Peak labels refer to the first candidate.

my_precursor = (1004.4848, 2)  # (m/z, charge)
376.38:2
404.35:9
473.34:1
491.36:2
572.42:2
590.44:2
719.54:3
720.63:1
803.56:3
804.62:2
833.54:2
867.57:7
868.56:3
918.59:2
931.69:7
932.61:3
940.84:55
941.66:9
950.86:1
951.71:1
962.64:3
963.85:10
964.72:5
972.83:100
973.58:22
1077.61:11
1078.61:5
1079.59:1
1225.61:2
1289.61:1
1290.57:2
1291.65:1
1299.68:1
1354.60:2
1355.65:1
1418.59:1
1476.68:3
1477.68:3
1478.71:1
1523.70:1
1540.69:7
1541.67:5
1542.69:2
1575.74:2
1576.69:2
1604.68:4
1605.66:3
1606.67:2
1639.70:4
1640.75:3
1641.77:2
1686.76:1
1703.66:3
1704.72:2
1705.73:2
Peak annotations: 931.69 y7; 1604.68 y13; 404.35 b1 +[+304.2054]-V; 491.36 b2 +S; 590.44 b3 +V; 719.54 b4 +E; 833.54 b5 +N; 962.64 b6 +E; 1077.61 b7 +D; 473.34 b2-H2O; 572.42 b3-H2O; 376.38 a1; 720.63 b4 M+1; 932.61 y7 M+1; 1078.61 b7 M+1; 1605.66 y13 M+1
Proposed peptides: {"[+304.2054]-VSVENEDSYM[+15.9949]LVM[+15.9949]R": "fairly high"}
Modifications: an iTRAQ 8-plex tag on the N-terminus, oxidation on M10 and oxidation on M13 | Molecular formula: C77[13C]7H138N21[15N]O30S2 | Calculated mass: 2006.9596 Da | Bond coverage: 7 of 13 | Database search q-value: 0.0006 | Protein match: Phosphatidylinositol 5-phosphate 4-kinase type-2 gamma (Pip4k2c, O88370)

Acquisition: The sample was prepared from Rattus rattus. The sample: material: INS-1E insulinoma cells; strain: INS-1E. Proteins were cut into peptides with trypsin. Instrument: LTQ Orbitrap Velos (fragmentation by CID). Fragment tolerance: 0.5 m/z.